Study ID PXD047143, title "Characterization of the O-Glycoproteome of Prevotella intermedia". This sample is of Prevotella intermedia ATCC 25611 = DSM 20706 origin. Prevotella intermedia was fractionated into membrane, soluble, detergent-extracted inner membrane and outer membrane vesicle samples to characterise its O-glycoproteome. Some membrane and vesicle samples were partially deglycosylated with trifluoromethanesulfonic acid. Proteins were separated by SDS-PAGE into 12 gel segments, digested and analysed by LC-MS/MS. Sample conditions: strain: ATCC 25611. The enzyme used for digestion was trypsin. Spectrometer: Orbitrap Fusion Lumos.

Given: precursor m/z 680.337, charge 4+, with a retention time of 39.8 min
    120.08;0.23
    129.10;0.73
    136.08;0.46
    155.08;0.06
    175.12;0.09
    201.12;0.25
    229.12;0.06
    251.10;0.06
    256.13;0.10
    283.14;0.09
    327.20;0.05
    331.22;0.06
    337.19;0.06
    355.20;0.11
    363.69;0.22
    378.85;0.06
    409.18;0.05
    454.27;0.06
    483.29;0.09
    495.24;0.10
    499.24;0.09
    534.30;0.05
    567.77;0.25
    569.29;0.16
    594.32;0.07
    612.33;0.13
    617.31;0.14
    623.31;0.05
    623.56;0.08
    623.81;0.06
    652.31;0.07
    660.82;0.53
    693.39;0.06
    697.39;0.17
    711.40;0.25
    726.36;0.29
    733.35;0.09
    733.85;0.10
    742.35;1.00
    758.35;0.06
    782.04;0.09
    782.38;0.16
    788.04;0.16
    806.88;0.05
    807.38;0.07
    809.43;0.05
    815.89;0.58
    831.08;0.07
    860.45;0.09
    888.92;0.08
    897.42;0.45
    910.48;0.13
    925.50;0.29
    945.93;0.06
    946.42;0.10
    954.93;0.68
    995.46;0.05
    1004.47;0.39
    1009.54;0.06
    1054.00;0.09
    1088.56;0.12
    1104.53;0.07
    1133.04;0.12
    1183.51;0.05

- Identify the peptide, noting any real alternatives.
  - DIKPGTVVDYFYSVHVGDHEERR [secure]

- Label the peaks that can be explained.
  {"Imm-F": 120.08, "Imm-Y": 136.08, "int(PG)": 155.08, "y1": 175.12, "a2": 201.12, "b2": 229.12, "int(YS)": 251.10, "int(PGT)": 256.13, "y2": 331.22, "int(PGTV)": 355.20, "y5²⁺": 363.69, "y9³⁺": 378.85, "int(HVGD)": 409.18, "b4": 454.27, "y12³⁺": 495.24, "y8²⁺": 499.24, "y9²⁺": 567.77, "int(PGTVVD)": 569.29, "b6-H2O": 594.32, "b6": 612.33, "y10²⁺": 617.31, "y21⁴⁺": 623.31, "y21⁴⁺ M+1": 623.56, "y21⁴⁺ M+2": 623.81, "y11-NH3²⁺": 652.31, "y11²⁺": 660.82, "b7-H2O": 693.39, "b7": 711.40, "y5": 726.36, "y12-H2O²⁺": 733.35, "y12-H2O²⁺ M+1": 733.85, "y12²⁺": 742.35, "y20³⁺": 788.04, "y13-H2O²⁺": 806.88, "y13-NH3²⁺": 807.38, "y13²⁺": 815.89, "y14²⁺": 897.42, "b9": 925.50, "y15-H2O²⁺": 945.93, "y15-NH3²⁺": 946.42, "y15²⁺": 954.93, "y16-H2O²⁺": 995.46, "y16²⁺": 1004.47, "y17²⁺": 1054.00, "b10": 1088.56, "y18²⁺": 1104.53, "y19²⁺": 1133.04}